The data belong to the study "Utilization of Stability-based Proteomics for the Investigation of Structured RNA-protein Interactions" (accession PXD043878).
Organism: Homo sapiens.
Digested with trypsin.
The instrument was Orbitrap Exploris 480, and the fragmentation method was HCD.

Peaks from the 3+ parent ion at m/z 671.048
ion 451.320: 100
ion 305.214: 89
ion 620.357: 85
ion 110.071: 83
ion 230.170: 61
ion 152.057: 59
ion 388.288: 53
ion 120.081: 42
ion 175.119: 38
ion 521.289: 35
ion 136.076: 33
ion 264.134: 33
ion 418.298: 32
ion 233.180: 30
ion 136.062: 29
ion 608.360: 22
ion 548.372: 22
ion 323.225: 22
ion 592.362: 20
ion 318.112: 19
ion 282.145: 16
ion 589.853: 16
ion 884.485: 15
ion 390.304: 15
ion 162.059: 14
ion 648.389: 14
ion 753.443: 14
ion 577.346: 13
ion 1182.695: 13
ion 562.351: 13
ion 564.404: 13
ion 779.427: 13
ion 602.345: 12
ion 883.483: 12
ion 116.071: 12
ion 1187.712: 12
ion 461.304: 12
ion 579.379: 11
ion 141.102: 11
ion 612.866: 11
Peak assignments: 451.320 (y1+), 579.379 (y2+), 753.443 (y4+), 884.485 (y5+), 521.289 (b2+), 620.357 (b3+), 562.351 (y2-NH3+), 602.345 (b3-H2O+), 883.483 (b6-H2O+), 592.362 (a3+), 264.134 (internal PPS-H2O), 282.145 (internal PPS), 305.214 (cleaved tag)
Shortlist:
#1 (tmtpro)-ESVPPSIIMSSQK(tmtpro) - 0.99
Modifications: a TMTpro tag on the N-terminus and a TMTpro tag on K13
Elemental formula: C76[13C]14H153N17[15N]4O27S
Calculated mass: 2010.1317 Da
Matched intensity: 39%
Bond coverage: 6 of 12
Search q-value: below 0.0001
Protein: NADH dehydrogenase [ubiquinone] 1 alpha subcomplex subunit 7 (NDUFA7, O95182)
Organism: Homo sapiens